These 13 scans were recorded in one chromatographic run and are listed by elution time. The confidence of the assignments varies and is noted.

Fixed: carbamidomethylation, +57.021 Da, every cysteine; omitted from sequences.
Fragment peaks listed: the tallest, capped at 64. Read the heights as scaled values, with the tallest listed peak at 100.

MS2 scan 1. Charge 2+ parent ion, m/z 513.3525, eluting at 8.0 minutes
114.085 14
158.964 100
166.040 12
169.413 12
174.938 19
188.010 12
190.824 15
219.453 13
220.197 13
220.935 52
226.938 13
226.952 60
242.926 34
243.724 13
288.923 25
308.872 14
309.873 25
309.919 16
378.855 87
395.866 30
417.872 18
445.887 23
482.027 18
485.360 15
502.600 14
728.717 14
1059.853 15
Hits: no reliable match

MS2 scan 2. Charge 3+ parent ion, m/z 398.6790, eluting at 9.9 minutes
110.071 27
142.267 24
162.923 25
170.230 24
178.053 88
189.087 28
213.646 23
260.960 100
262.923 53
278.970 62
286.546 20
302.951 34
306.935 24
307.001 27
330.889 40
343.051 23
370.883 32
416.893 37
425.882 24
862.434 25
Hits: no peptide assigned

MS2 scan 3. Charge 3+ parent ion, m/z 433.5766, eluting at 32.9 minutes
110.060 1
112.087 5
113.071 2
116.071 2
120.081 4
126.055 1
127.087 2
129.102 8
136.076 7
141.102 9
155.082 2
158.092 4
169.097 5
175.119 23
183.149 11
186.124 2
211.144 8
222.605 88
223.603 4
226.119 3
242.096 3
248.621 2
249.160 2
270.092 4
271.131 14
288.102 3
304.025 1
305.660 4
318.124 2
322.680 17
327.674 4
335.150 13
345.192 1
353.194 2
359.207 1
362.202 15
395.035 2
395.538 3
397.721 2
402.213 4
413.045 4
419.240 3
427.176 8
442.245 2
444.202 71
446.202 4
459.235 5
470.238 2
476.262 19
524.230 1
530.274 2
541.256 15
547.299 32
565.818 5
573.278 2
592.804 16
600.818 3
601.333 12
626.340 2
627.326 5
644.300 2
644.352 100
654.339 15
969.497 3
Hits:
1. PAGPFRIPKCR (confidence 0.90)
Fragment annotation: 175.119 [y1], 335.150 [y2], 565.818 [y9(2+)], 601.333 [y10(2+)], 169.097 [b2], 226.119 [b3], 470.238 [b5], 626.340 [b6], 158.092 [y1-NH3], 318.124 [y2-NH3], 141.102 [a2], 442.245 [a5], 112.087 [immonium R-NH3], 120.081 [immonium F]

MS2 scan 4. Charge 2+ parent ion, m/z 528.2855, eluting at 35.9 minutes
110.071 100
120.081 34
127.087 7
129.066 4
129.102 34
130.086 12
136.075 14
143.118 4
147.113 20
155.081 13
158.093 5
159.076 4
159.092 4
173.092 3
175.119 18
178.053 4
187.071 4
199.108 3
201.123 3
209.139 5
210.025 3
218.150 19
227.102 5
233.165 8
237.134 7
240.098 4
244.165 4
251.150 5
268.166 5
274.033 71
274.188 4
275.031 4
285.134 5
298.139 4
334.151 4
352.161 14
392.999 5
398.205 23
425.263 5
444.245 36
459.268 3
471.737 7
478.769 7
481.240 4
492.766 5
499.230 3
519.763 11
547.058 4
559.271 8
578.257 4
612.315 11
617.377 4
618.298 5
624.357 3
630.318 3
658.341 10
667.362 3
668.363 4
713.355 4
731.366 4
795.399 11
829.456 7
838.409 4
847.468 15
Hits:
1. LFHVDPEAK (confidence 0.90)
Fragment annotation: 147.113 [y1], 218.150 [y2], 444.245 [y4], 559.271 [y5], 658.341 [y6], 795.399 [y7], 398.205 [y7(2+)], 471.737 [y8(2+)], 612.315 [b5], 838.409 [b7], 129.102 [y1-H2O], 130.086 [y1-NH3], 201.123 [y2-NH3], 233.165 [a2], 519.763 [prec-NH3(2+)], 199.108 [int. PE-CO], 209.139 [int. HV-CO], 227.102 [int. PE], 237.134 [int. HV], 285.134 [int. FH], 298.139 [int. PEA], 352.161 [int. HVD], 499.230 [int. FHVD], 110.071 [immonium H], 120.081 [immonium F]

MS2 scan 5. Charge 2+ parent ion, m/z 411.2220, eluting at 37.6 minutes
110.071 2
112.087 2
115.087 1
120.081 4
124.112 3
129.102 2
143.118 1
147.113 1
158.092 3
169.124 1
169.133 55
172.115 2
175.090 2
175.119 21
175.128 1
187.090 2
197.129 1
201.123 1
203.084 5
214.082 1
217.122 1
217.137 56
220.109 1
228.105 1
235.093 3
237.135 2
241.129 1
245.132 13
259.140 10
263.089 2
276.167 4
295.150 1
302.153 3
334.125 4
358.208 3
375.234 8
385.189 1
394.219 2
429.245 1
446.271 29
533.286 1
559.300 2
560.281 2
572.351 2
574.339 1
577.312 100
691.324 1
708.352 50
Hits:
1. LMAMSLR (confidence 0.35)
2. LMMASLR (confidence 0.20)
Fragment annotation (top candidate): 175.119 [y1], 375.234 [y3], 577.312 [y5], 708.352 [y6], 245.132 [b2], 158.092 [y1-NH3], 358.208 [y3-NH3], 559.300 [y5-H2O], 560.281 [y5-NH3], 691.324 [y6-NH3], 217.137 [a2], 175.090 [int. MA-CO], 201.123 [int. SL], 203.084 [int. MA], 334.125 [int. MAM], 112.087 [immonium R-NH3]

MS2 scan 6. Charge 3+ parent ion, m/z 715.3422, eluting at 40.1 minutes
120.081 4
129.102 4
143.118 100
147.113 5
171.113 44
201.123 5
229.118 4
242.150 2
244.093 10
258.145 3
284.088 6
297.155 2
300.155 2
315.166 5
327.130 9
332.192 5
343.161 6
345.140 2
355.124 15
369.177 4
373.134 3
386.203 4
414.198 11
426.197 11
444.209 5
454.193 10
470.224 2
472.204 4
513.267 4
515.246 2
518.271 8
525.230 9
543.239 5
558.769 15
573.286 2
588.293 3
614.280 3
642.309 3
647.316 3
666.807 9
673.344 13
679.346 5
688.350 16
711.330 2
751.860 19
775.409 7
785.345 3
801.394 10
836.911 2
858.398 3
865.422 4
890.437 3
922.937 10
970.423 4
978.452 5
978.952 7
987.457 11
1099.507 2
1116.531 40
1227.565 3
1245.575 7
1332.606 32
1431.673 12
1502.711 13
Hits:
1. AVENGAVAVSEPEDKEWGQK selected as M+1 (confidence 0.90)
Fragment annotation: 147.113 [y1], 332.192 [y3], 518.271 [y4], 647.316 [y5], 775.409 [y6], 890.437 [y7], 1116.531 [y9], 558.769 [y9(2+)], 1245.575 [y10], 1332.606 [y11], 666.807 [y11(2+)], 1431.673 [y12], 1502.711 [y13], 751.860 [y13(2+)], 801.394 [y14(2+)], 836.911 [y15(2+)], 865.422 [y16(2+)], 171.113 [b2], 300.155 [b3], 414.198 [b4], 129.102 [y1-H2O], 258.145 [y2-NH3], 315.166 [y3-NH3], 1099.507 [y9-NH3], 1227.565 [y10-H2O], 614.280 [y10-H2O(2+)], 978.452 [y18-NH3(2+)], 454.193 [b5-NH3], 525.230 [b6-NH3], 143.118 [a2], 386.203 [a4], 201.123 [int. VE-CO], 229.118 [int. VE], 242.150 [int. AVA], 244.093 [int. EN], 343.161 [int. VEN], 470.224 [int. PEDK], 785.345 [int. PEDKEW], 978.952 [y18-NH3(2+) M+1]

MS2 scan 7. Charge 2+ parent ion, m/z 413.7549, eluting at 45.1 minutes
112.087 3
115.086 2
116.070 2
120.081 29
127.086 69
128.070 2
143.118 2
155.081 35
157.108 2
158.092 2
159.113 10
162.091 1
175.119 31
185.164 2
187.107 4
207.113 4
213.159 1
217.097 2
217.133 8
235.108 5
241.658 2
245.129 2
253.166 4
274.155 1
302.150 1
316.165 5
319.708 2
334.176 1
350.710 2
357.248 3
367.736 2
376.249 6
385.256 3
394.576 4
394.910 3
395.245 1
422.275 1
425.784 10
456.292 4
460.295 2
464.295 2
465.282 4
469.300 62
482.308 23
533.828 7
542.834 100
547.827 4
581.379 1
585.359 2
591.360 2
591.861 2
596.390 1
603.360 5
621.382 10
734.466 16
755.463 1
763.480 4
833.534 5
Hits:
1. AGIIDPLK (confidence 0.35)
Fragment annotation: 357.248 [y3], 585.359 [y5], 755.463 [y7]

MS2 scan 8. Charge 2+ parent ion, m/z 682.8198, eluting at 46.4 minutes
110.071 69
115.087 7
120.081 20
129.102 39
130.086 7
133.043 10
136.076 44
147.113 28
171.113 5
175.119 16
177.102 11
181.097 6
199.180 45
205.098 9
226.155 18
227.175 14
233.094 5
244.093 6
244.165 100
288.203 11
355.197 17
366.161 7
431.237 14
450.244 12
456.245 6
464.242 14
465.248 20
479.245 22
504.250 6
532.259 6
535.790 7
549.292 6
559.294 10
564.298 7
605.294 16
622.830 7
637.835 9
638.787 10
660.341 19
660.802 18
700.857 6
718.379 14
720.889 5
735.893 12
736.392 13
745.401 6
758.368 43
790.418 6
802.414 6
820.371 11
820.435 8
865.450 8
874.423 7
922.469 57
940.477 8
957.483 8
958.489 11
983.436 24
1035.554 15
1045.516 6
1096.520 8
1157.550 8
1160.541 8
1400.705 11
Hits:
1. GFDSSLPEEDIR (confidence 0.90)
Fragment annotation: 175.119 [y1], 288.203 [y2], 758.368 [y6], 958.489 [y8], 1045.516 [y9], 1160.541 [y10], 205.098 [b2], 940.477 [y8-H2O], 177.102 [a2], 120.081 [immonium F]

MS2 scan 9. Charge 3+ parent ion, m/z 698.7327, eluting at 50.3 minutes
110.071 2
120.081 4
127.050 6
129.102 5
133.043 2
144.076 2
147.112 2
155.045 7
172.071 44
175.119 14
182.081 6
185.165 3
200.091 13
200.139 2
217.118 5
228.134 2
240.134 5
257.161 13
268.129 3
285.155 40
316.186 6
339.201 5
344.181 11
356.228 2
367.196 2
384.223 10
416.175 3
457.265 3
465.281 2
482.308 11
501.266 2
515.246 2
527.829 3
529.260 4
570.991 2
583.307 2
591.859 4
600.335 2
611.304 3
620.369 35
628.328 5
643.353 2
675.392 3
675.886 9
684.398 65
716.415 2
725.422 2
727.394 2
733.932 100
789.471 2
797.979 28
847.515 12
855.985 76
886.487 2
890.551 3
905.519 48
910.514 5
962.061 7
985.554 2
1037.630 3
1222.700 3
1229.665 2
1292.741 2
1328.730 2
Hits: none found

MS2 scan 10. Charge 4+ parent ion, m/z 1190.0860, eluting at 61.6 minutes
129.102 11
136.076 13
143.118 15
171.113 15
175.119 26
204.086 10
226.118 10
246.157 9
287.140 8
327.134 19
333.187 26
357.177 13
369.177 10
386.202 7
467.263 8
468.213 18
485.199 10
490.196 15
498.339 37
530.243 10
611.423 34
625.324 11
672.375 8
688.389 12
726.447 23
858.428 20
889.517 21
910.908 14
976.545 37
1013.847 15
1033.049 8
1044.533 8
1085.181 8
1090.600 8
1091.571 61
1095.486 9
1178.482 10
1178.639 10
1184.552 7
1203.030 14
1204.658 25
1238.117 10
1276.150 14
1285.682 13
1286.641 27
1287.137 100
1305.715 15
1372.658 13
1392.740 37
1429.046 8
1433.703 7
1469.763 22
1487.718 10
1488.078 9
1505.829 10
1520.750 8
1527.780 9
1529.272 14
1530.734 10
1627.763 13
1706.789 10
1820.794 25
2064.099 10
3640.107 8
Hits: no reliable match

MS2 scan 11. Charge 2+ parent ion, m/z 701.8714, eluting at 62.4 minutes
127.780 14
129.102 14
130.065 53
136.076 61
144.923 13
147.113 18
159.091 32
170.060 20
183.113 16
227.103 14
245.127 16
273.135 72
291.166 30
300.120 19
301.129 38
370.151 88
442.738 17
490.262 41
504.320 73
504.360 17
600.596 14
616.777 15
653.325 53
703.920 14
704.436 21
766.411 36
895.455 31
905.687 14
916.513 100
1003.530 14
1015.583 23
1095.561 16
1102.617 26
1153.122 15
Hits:
1. NWSVPDSLPFLK (confidence 0.98)
Fragment annotation: 147.113 [y1], 504.320 [y4], 704.436 [y6], 916.513 [y8], 1015.583 [y9], 1102.617 [y10], 301.129 [b2], 129.102 [y1-H2O], 370.151 [b3-H2O], 273.135 [a2], 245.127 [int. PF], 300.120 [int. PDS], 159.091 [immonium W]

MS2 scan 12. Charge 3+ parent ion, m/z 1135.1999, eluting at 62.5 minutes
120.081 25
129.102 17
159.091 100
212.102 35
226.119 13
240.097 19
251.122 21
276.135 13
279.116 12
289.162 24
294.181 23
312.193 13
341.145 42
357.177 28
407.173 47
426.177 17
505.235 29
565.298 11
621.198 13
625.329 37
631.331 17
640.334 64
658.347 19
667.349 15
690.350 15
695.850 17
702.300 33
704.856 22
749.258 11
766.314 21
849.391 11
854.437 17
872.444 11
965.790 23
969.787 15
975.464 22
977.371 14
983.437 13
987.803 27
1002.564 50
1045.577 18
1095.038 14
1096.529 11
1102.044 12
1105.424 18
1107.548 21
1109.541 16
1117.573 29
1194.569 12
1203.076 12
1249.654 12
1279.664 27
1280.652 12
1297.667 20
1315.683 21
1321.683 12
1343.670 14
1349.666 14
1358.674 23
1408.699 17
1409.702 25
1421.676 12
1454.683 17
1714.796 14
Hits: no reliable match

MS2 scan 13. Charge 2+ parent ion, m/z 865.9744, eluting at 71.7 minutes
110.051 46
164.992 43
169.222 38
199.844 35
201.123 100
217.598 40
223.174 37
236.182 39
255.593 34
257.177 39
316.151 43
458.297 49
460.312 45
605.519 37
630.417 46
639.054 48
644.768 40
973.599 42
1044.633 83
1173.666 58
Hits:
1. DLSLEEAETIAVSILK (confidence 0.90)
Fragment annotation: 460.312 [y4], 630.417 [y6], 973.599 [y9], 1044.633 [y10], 1173.666 [y11], 316.151 [b3], 201.123 [a2]

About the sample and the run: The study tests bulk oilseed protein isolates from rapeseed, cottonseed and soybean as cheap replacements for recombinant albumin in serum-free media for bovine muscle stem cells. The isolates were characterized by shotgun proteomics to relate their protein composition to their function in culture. Experimental condition: organism: Brassica napus; material: rapeseed protein isolate; extract: alkaline extraction, acid precipitation, soluble at pH 7.2, ultrafiltration 3 kDa. Proteolysis was carried out with trypsin. The instrument in this experiment was Orbitrap Exploris 480; ions were fragmented by HCD.